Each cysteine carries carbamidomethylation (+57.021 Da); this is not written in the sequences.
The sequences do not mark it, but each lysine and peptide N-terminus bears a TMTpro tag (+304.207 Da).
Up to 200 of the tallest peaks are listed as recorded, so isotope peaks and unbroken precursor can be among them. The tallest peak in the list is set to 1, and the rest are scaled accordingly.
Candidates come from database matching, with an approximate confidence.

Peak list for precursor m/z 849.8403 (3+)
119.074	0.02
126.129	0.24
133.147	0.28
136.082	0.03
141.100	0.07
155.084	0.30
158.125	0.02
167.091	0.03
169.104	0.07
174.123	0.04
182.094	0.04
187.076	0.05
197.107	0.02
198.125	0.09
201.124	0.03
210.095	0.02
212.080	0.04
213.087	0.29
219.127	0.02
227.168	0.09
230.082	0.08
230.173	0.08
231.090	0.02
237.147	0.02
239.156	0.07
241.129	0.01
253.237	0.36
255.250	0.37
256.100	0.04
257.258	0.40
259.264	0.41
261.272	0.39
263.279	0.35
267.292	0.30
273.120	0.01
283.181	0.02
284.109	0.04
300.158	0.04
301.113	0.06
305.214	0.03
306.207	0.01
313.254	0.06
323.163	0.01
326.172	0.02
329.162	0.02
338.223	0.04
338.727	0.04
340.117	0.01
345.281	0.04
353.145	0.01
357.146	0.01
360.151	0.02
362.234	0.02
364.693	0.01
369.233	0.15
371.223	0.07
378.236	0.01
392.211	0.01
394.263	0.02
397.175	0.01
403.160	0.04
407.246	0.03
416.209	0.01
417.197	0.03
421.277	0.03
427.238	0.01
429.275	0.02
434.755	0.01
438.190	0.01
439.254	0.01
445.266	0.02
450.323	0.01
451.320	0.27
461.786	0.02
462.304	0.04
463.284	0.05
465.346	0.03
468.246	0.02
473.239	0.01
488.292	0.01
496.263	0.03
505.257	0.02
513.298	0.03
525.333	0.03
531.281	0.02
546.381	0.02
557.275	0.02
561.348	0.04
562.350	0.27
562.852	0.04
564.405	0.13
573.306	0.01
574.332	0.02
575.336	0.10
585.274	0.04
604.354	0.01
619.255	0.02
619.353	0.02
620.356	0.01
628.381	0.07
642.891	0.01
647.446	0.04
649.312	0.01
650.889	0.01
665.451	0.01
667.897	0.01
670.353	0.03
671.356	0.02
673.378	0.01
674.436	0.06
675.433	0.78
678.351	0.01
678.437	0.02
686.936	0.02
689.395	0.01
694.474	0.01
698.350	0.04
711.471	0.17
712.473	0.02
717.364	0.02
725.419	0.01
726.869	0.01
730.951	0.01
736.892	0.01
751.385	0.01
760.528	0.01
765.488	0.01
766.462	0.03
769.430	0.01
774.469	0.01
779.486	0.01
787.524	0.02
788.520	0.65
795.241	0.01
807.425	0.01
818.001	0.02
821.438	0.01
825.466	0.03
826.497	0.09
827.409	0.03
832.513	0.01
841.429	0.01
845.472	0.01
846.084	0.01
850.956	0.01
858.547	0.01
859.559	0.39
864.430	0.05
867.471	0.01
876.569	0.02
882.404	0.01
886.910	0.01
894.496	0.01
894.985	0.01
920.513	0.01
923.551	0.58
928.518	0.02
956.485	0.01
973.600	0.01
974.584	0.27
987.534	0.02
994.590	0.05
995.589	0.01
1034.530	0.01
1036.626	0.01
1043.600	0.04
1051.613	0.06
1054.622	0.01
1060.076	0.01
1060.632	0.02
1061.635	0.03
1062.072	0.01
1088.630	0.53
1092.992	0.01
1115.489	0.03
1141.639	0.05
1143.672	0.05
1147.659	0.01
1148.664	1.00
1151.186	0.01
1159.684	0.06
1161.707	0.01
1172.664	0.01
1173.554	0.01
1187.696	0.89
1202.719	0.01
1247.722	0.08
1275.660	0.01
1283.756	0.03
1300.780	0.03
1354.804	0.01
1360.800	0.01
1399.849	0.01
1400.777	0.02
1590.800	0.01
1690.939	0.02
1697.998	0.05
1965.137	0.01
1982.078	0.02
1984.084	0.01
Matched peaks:
y1 451.320
y2 564.405
y3 711.471
y4 826.497
y5 923.551
y6 994.590
y7 1051.613
y8 1148.664
y9 1247.722
b1 362.234
b2 463.284
b3 562.350
b4 675.433
b5 788.520
b6 859.559
b7 974.584
b8 1088.630
b9 1187.696
b10 1300.780
b11 1399.849
b10-NH3 1283.756
a4 647.446
a5 760.528
a8 1060.632
int(TV) 201.124
int(PD) 213.087
int(LAD) 300.158
int(ADN) 301.113
int(PDFL) 473.239
cleaved tag 305.214
reporter ion 126.129
reporter ion 133.147
y3 iso1 712.473
y6 iso1 995.589
Best candidate: GTVLLADNVIVPGAPDFLK
P(correct): 99%
Also possible: -
Precursor error: +0.8 ppm
Explained intensity: 53%
Stretches of unproven order: none

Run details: The sample material stems from Cricetulus griseus. Sample conditions: run type: fraction series; strain: CHO-K1 GS; material: cells; extract: tryptic peptides, high pH reversed-phase fraction; fraction: fraction 3. Proteolysis was carried out with trypsin. The spectra were recorded on timsTOF Pro.